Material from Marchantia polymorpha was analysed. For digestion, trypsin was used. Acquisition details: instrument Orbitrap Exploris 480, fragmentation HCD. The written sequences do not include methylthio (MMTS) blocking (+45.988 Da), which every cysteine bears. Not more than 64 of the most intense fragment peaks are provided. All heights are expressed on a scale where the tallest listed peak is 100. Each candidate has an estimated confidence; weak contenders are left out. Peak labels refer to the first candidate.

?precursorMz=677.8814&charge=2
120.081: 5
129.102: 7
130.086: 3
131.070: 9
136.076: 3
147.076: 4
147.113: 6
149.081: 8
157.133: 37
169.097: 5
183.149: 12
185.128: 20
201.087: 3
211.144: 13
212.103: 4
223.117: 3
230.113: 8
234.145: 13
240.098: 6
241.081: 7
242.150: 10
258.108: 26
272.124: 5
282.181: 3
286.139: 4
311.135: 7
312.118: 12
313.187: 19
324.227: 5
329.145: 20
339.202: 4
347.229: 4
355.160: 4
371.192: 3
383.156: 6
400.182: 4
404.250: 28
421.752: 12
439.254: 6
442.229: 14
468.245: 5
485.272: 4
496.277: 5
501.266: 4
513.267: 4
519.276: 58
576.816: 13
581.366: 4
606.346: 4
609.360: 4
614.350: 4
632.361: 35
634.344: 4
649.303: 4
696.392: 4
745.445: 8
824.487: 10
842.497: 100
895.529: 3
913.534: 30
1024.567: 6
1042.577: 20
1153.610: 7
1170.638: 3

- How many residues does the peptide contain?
  Its length is 13 residues.

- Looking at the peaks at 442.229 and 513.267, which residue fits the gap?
  Peak-to-peak difference 71.038; matches alanine (A), residue mass 71.037.

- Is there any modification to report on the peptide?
  Yes, as follows: deamidation on N9.

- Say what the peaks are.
  - 147.11: y1 +K
- 234.15: y2 +S
- 347.23: y3 +L
- 404.25: y4 +G
- 519.28: y5 +N(+0.98)
- 632.36: y6 +I
- 745.45: y7 +I
- 842.50: y8 +P
- 421.75: y8²⁺
- 913.53: y9 +A
- 1042.58: y10 +E
- 1170.64: y11 +Q
- 185.13: b2 +AL
- 313.19: b3 +Q
- 442.23: b4 +E
- 513.27: b5 +A
- 129.10: y1-H2O
- 130.09: y1-NH3
- 501.27: y5-H2O
- 614.35: y6-H2O
- 824.49: y8-H2O
- 895.53: y9-H2O
- 1024.57: y10-H2O
- 1153.61: y11-NH3
- 576.82: y11-H2O²⁺
- 157.13: a2
- 485.27: a5
- 169.10: int. AP
- 183.15: int. PI-CO
- 201.09: int. EA
- 211.14: int. PI
- 230.11: int. QE-CO
- 240.10: int. QE-H2O
- 242.15: int. LQ
- 258.11: int. QE
- 282.18: int. API
- 286.14: int. IN(+0.98)G
- 311.14: int. QEA-H2O
- 324.23: int. PII
- 329.15: int. QEA
- 371.19: int. LQE
- 439.25: int. PIIN(+0.98)
- 496.28: int. PIIN(+0.98)G
- 609.36: int. PIIN(+0.98)GL

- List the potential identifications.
  ALQEAPIIN(+0.98)GLSK
Est. probability: 99%
Other contenders: nothing close

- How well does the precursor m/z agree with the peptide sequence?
  The error is -1.6 ppm, given a calculated m/z of 677.8825.

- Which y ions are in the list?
  y1, y2, y3, y4, y5, y6, y7, y8, y9, y10 and y11.